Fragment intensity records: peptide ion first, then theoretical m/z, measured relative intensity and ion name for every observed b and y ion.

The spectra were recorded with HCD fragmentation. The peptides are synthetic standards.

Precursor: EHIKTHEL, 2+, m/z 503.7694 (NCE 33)
- 267.109 100 = b2
- 373.701 18 = b6++
- 380.193 35 = b3
- 398.203 39 = y3
- 438.222 54 = b7++
- 439.248 30 = y7++
- 499.251 26 = y4
- 609.336 38 = b5
- 627.346 42 = y5
- 740.430 60 = y6

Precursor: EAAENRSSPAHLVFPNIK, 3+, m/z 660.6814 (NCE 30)
- 147.113 30 = y1
- 201.087 11 = b2
- 260.197 11 = y2
- 471.293 51 = y4
- 484.290 40 = y8++
- 507.236 6 = b10++
- 568.335 6 = y10++
- 575.765 100 = b11++
- 618.361 40 = y5
- 632.307 62 = b12++
- 681.842 40 = b13++
- 717.429 66 = y6
- 755.376 36 = b14++
- 790.439 6 = y14++
- 830.513 55 = y7
- 845.375 15 = b8
- 854.960 6 = y15++
- 860.924 28 = b16++
- 890.479 19 = y16++
- 917.466 11 = b17++
- 925.997 4 = y17++
- 967.572 9 = y8
- 1013.465 74 = b10
- 1150.524 6 = b11
- 1362.676 4 = b13

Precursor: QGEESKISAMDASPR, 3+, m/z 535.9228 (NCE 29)
- 175.119 4 = y1
- 186.087 3 = b2
- 272.172 9 = y2
- 338.658 8 = y6++
- 359.204 23 = y3
- 430.241 60 = y4
- 538.282 3 = y10++
- 545.268 100 = y5
- 581.798 9 = y11++
- 646.319 9 = y12++
- 676.308 36 = y6
- 710.840 4 = y13++
- 739.351 17 = y14++
- 747.345 23 = y7
- 834.377 43 = y8
- 930.453 12 = b9
- 947.461 13 = y9

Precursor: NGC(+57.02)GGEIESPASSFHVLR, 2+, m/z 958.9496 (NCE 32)
- 175.119 16 = y1
- 288.203 12 = y2
- 332.102 21 = b3
- 387.271 14 = y3
- 524.330 12 = y4
- 575.188 12 = b6
- 671.399 9 = y5
- 758.431 12 = y6
- 845.463 14 = y7
- 1013.553 100 = y9
- 1100.585 91 = y10
- 1229.627 93 = y11
- 1342.711 36 = y12
- 1528.775 13 = y14
- 1585.797 17 = y15

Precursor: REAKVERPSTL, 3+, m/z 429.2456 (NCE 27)
- 132.102 42 = y1
- 233.150 11 = y2
- 243.145 5 = b4++
- 286.151 16 = b2
- 292.679 24 = b5++
- 357.188 24 = b3
- 401.227 6 = y7++
- 417.234 25 = y4
- 435.251 25 = b7++
- 465.274 2 = y8++
- 483.778 3 = b8++
- 485.283 56 = b4
- 500.793 8 = y9++
- 527.294 25 = b9++
- 573.336 14 = y5
- 577.817 100 = b10++
- 584.352 1 = b5
- 702.378 52 = y6
- 801.446 24 = y7

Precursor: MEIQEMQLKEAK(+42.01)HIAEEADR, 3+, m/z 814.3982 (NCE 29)
- 175.119 34 = y1
- 261.090 100 = b2
- 361.183 5 = y3
- 374.174 18 = b3
- 470.728 7 = y8++
- 490.226 10 = y4
- 502.233 7 = b4
- 619.268 9 = y5
- 631.276 9 = b5
- 655.820 7 = y11++
- 690.305 80 = y6
- 719.868 24 = y12++
- 776.410 25 = y13++
- 803.389 49 = y7
- 819.903 29 = b13++
- 840.439 34 = y14++
- 905.959 58 = y15++
- 940.448 42 = y8
- 970.481 84 = y16++
- 1034.510 69 = y17++
- 1091.052 45 = y18++
- 1110.554 11 = y9
- 1155.573 21 = y19++
- 1181.591 8 = y10
- 1310.634 21 = y11

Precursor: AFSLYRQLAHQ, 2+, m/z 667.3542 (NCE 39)
- 147.076 62 = y1
- 219.113 55 = b2
- 284.135 91 = y2
- 306.145 60 = b3
- 355.172 17 = y3
- 419.229 9 = b4
- 433.730 4 = b7++
- 458.243 2 = y7++
- 468.257 7 = y4
- 558.301 5 = y9++
- 582.292 3 = b5
- 596.315 3 = y5
- 631.836 3 = y10++
- 738.393 38 = b6
- 752.416 13 = y6
- 866.452 42 = b7
- 915.480 23 = y7
- 979.536 53 = b8
- 1028.564 14 = y8
- 1050.573 100 = b9
- 1115.596 41 = y9
- 1187.632 8 = b10
- 1262.664 3 = y10

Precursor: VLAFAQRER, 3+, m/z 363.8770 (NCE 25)
- 175.119 4 = y1
- 213.160 5 = b2
- 330.183 2 = y5++
- 403.717 9 = y6++
- 439.236 100 = y7++
- 495.778 45 = y8++

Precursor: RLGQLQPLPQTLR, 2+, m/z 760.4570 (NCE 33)
- 175.119 92 = y1
- 270.192 3 = b2
- 288.203 13 = y2
- 327.214 4 = b3
- 348.711 9 = b6++
- 389.251 3 = y3
- 397.238 8 = b7++
- 453.780 2 = b8++
- 455.272 10 = b4
- 502.306 2 = b9++
- 568.357 18 = b5
- 614.362 23 = y5
- 616.859 9 = b11++
- 696.415 63 = b6
- 824.499 60 = y7
- 906.552 100 = b8
- 952.557 20 = y8
- 1065.641 16 = y9
- 1131.663 14 = b10
- 1232.711 12 = b11
- 1250.722 17 = y11
- 1345.795 23 = b12
- 1363.806 30 = y12

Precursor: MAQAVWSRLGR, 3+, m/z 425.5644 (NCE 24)
- 203.085 10 = b2
- 294.682 2 = y5++
- 331.143 3 = b3
- 387.722 8 = y6++
- 437.256 12 = y7++
- 472.775 44 = y8++
- 536.804 95 = y9++
- 572.323 100 = y10++

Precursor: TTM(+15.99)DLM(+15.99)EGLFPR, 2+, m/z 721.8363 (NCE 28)
- 175.119 4 = y1
- 203.103 17 = b2
- 272.172 100 = y2
- 350.138 4 = b3
- 419.240 59 = y3
- 465.165 17 = b4
- 489.758 3 = y8++
- 532.324 9 = y4
- 578.249 8 = b5
- 589.346 39 = y5
- 620.789 41 = y10++
- 671.312 14 = y11++
- 718.388 44 = y6
- 725.284 5 = b6
- 854.327 3 = b7
- 865.424 62 = y7
- 911.349 3 = b8
- 978.508 25 = y8
- 1024.433 6 = b9
- 1093.535 48 = y9
- 1171.501 4 = b10
- 1240.570 23 = y10

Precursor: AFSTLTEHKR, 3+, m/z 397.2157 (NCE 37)
- 175.119 49 = y1
- 219.113 12 = b2
- 220.640 12 = y3++
- 285.161 4 = y4++
- 303.214 21 = y2
- 335.685 16 = y5++
- 392.227 10 = y6++
- 440.273 48 = y3
- 442.751 4 = y7++
- 486.267 5 = y8++
- 569.315 35 = y4
- 670.363 100 = y5
- 783.447 42 = y6
- 884.495 7 = y7
- 971.527 5 = y8